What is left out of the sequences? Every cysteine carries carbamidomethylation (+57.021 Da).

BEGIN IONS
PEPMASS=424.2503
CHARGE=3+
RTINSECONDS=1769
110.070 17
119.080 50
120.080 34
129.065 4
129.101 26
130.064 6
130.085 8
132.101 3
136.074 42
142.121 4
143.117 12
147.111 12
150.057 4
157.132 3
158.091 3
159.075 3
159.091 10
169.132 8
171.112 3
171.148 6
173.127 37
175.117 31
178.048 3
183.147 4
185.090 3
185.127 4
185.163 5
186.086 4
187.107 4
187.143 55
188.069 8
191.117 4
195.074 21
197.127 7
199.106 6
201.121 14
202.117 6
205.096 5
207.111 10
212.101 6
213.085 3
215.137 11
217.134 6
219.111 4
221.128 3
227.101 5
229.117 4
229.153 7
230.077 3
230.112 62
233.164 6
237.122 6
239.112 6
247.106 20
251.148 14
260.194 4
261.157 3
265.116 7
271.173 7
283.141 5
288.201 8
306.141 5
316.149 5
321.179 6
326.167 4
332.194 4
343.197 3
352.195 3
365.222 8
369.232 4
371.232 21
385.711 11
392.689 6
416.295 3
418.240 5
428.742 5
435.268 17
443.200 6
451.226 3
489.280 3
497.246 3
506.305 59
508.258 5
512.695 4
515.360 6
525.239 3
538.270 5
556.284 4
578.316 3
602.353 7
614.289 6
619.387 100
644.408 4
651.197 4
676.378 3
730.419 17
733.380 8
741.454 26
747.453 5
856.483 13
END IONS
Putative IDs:
- TISIDPEVIKR	fairly high
Mods: none; Molecular formula: C56H99N15O18; Monoisotopic mass: 1269.7293 Da; Error: -0.1 ppm; Bonds covered: 7 of 10; Neutral mass: 1269.729 Da
Fragment annotation: [(187.143, "a2"), (175.117, "y1"), (741.454, "y6"), (371.232, "y6++"), (856.483, "y7"), (215.137, "b2"), (197.127, "b2-H2O"), (515.360, "y4"), (418.240, "prec-H2O+++"), (428.742, "y7++"), (644.408, "y5"), (158.091, "y1-NH3"), (416.295, "y3")]

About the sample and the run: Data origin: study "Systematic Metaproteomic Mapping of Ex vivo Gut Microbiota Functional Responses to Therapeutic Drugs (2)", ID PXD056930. Sample details: organism: human gut metagenome; material: feces (ex vivo cultured gut microbiota). Proteolytic enzyme: trypsin. Instrument used: Orbitrap Exploris 480. Fragmentation used: HCD.